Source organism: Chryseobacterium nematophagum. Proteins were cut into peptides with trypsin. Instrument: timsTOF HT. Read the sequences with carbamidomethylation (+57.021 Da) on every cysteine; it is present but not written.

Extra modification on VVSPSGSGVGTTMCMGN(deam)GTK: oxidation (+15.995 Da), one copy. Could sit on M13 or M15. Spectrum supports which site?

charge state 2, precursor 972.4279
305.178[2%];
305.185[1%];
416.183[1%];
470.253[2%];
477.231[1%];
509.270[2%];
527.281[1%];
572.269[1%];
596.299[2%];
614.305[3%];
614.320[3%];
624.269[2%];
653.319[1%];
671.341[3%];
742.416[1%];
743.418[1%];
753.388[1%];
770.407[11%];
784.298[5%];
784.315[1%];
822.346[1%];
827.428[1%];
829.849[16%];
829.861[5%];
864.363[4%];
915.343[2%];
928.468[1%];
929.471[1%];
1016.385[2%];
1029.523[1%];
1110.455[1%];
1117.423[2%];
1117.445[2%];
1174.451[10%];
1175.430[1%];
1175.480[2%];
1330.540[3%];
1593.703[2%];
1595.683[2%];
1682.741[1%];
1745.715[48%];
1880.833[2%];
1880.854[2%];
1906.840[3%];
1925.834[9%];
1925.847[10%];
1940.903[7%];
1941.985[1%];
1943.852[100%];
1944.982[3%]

Modification at M15 explains y6 at 624.269 and y7 at 784.298; modification at M13 does not. site: M15 | peptide: VVSPSGSGVGTTMCM(ox)GN(deam)GTK.

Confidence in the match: 95%
Peak labels: 305.185: y3 | 470.253: b5 | 477.231: y5 | 509.270: b6-H2O | 527.281: b6 | 596.299: b7-H2O | 614.320: b7 | 624.269: y6 | 653.319: b8-H2O | 671.341: b8 | 742.416: a9 | 770.407: b9 | 784.298: y7 | 827.428: b10 | 829.849: y17²⁺ | 864.363: y18-H2O²⁺ | 915.343: y8 | 928.468: b11 | 929.471: b11 M+1 | 1016.385: y9 | 1029.523: b12 | 1110.455: y11-CH4SO | 1117.423: y10 | 1174.451: y11 | 1330.540: y13 | 1745.715: y18 | 1943.852: precursor